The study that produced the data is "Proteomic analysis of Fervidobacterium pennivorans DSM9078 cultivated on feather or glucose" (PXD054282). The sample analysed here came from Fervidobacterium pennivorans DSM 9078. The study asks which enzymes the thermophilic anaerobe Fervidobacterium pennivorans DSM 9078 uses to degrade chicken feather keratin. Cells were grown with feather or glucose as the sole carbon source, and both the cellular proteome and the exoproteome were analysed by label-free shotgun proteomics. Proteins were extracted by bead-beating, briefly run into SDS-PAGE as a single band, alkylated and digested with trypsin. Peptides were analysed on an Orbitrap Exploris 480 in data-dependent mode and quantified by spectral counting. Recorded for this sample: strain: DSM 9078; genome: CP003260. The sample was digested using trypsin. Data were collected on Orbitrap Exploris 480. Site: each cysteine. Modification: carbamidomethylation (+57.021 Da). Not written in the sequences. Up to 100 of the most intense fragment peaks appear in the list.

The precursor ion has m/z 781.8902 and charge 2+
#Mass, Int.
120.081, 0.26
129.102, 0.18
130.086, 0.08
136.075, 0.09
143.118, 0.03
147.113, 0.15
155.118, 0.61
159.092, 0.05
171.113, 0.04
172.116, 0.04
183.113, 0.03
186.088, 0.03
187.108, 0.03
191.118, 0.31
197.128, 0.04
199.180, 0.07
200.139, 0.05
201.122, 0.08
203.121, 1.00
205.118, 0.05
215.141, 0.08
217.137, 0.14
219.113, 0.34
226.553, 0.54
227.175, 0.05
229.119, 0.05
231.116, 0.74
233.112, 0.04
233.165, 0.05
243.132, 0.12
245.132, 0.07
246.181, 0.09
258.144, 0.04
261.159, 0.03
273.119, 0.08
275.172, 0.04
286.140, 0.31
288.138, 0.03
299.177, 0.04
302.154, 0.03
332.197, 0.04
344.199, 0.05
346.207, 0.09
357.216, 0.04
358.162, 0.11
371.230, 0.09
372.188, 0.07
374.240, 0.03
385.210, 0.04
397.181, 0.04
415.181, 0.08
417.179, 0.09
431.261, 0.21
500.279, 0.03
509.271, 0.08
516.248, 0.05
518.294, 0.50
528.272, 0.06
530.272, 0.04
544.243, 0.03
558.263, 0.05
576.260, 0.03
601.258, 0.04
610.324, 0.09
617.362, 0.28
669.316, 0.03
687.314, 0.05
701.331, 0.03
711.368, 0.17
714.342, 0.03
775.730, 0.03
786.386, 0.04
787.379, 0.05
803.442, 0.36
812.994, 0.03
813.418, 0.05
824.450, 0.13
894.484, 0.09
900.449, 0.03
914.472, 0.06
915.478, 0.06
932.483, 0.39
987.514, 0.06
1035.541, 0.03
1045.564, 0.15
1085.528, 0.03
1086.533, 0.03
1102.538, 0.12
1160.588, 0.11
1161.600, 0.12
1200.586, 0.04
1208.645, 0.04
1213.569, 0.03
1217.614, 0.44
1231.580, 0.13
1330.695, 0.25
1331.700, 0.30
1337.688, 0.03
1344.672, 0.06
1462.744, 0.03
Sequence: AFLEDYLTTYAQK [confident]
PTMs: none
Formula: C73H107N15O23
Theoretical neutral mass: 1561.7664 Da
Error: -0.4 ppm
Bond coverage: 11 of 12
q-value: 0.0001
Protein match: Uncharacterized protein (Ferpe_0322, H9UAC0)
Residues the ladder does not order: A1-F2
Labelled peaks:
120.081: imm(F)
129.102: y1-H2O+
130.086: y1-NH3+
136.075: imm(Y)
147.113: y1+
191.118: a2+
219.113: b2+
258.144: y2-NH3+
275.172: y2+
332.197: b3+
346.207: y3+
358.162: int LED
509.271: y4+
576.260: b5+
610.324: y5+
711.368: y6+
824.450: y7+
987.514: y8+
1102.538: y9+
1213.569: y10-H2O+
1231.580: y10+
1344.672: y11+
Further peaks fit a co-eluting peptide: VMLGDIEWVSGQVK [z=2] - b2+ 231.116, y2+ 246.181, b3+ 344.199, y3+ 374.240, y4+ 431.261, b5+ 516.248, y5+ 518.294, y6+ 617.362, y7+ 803.442, y8+ 932.483, y9+ 1045.564, y10+ 1160.588, y11+ 1217.614, y12+ 1330.695